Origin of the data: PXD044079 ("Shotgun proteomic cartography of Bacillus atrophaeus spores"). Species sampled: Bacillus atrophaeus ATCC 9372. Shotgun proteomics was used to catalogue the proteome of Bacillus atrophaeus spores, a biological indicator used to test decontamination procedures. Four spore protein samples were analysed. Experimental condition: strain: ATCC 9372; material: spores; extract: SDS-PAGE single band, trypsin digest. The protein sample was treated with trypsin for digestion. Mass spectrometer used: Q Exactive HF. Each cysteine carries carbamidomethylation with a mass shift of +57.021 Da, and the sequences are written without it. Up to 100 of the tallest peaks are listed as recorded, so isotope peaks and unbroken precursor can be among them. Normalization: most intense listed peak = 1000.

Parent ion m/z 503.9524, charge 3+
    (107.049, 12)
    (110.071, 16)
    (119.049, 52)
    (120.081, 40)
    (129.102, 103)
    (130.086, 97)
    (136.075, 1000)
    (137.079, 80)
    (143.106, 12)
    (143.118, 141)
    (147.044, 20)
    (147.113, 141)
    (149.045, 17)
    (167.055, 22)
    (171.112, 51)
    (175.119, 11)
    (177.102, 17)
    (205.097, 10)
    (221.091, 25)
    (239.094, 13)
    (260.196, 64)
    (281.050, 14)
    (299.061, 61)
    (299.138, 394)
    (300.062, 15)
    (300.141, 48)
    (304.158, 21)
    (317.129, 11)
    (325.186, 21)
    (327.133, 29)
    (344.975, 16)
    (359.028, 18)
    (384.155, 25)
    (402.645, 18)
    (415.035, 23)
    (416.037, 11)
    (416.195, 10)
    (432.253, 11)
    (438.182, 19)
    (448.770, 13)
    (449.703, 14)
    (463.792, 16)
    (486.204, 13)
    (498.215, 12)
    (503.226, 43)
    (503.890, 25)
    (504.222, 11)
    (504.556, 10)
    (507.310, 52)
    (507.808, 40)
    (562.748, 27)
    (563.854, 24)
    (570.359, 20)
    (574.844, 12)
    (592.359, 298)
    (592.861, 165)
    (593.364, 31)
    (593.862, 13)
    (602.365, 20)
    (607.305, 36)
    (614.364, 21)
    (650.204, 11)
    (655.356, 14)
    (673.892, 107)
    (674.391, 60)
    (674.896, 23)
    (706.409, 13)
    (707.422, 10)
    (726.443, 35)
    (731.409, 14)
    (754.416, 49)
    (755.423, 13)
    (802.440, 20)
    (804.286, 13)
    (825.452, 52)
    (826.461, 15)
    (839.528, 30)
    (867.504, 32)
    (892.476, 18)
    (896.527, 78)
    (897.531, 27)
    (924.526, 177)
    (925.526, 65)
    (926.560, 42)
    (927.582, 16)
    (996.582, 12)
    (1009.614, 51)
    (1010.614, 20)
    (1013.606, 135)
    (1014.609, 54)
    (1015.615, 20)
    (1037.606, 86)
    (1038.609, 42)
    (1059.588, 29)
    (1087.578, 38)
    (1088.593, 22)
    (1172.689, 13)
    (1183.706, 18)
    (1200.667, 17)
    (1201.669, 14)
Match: YYGISSIRPNVIK
Assignment confidence: 0.99
Formula: C70H112N18O19 | Calculated mass: 1508.8351 Da | Share of listed intensity explained: 64% | Species: Bacillus atrophaeus | Observed mass: 1508.835 Da
Labelled peaks: 129.102 y1-H2O; 130.086 y1-NH3; 136.075 imm(Y); 137.079 imm(Y) iso1; 143.118 GI-CO internal; 147.113 y1; 171.112 GI internal; 221.091 YG internal; 260.196 y2; 299.138 a2; 300.141 a2 iso1; 327.133 b2; 384.155 b3; 463.792 y8 2+; 507.310 y9 2+; 507.808 y9 2+ iso1; 563.854 y10 2+; 570.359 y5; 592.359 y11 2+; 592.861 y11 2+ iso1; 593.364 y11 2+ iso2; 593.862 y11 2+ iso3; 673.892 y12 2+; 674.391 y12 2+ iso1; 674.896 y12 2+ iso2; 755.423 precursor 2+; 996.582 y9-NH3; 1013.606 y9; 1014.609 y9 iso1; 1015.615 y9 iso2; 1183.706 y11